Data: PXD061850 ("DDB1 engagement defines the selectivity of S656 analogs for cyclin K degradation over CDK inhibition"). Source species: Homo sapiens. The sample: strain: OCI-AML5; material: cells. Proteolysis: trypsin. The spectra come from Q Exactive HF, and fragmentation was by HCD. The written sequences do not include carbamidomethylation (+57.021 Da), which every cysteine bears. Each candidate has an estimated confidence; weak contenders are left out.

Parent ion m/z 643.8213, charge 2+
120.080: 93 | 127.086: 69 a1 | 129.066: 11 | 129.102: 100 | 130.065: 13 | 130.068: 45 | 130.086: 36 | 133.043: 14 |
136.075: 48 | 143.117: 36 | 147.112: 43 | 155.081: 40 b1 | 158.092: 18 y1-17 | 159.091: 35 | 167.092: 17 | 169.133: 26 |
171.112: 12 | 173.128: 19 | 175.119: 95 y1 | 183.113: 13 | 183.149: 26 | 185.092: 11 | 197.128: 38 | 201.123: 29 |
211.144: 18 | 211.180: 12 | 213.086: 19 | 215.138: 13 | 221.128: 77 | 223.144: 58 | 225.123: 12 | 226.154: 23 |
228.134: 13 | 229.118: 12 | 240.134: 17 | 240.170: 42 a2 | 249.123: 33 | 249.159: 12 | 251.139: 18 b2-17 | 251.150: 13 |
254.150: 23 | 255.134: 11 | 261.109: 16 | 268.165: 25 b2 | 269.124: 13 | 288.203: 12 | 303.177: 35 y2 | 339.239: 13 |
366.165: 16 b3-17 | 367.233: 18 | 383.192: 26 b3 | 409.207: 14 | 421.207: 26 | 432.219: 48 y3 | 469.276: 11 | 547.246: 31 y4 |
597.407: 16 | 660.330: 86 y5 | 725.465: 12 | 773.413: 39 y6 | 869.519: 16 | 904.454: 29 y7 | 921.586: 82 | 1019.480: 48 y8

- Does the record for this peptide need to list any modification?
  Yes. Reportable: an acetaldehyde adduct on the N-terminus.

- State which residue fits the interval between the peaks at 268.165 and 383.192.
  The spacing comes out at 115.027. That corresponds to aspartate (D), residue mass 115.027.

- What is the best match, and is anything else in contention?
  [Delta:H(2)C(2)]-QLDMILDEQR - high, 85%

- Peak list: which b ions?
  b1, b2 and b3.

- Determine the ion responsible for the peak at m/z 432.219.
  m/z 432.219 is labelled y3, which refers to the last 3 residues (EQR), charge 1+.